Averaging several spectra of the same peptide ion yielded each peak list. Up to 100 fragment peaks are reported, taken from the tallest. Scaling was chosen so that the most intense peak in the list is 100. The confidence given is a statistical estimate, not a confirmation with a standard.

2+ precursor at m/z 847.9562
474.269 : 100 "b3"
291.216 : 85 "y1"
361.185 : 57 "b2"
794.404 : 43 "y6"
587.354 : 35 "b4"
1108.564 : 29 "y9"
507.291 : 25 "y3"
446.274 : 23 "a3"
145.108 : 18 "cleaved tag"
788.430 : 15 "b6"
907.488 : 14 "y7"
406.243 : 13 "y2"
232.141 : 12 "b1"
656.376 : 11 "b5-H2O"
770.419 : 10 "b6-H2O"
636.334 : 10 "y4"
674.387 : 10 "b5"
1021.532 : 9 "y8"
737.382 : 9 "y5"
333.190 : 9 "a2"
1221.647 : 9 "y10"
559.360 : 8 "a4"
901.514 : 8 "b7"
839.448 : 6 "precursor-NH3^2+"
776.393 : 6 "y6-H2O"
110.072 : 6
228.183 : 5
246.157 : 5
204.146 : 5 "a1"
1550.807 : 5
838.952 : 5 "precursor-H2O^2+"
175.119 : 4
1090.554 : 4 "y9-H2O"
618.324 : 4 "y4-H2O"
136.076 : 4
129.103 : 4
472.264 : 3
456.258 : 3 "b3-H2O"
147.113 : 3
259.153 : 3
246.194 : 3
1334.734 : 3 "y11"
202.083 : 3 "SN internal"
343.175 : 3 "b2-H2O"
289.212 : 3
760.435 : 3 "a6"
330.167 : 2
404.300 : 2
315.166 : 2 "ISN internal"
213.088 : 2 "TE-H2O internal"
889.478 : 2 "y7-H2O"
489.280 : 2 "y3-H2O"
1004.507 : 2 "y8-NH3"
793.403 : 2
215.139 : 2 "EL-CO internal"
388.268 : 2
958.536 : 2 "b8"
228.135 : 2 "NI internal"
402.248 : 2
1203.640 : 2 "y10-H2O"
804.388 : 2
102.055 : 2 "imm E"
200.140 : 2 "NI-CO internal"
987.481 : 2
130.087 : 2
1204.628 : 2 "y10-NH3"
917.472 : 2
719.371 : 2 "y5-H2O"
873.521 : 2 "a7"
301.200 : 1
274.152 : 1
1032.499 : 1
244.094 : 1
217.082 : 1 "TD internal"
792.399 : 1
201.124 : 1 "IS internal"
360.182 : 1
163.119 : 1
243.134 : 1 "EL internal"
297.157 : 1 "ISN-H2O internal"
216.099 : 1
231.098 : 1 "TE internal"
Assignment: [+144.1021]-SELISNIGTETDK[+144.1021]
Chance of being right: 99%
Modifications: an iTRAQ 4-plex tag on the N-terminus and an iTRAQ 4-plex tag on K13; Chemical formula: C66[13C]6H123N17[15N]2O27; Calculated monoisotopic mass: 1693.8978 Da; Share of listed intensity explained: 89%; Cleavages seen: 12 of 12

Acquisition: Species: Plasmodium falciparum. The fragmentation method was HCD.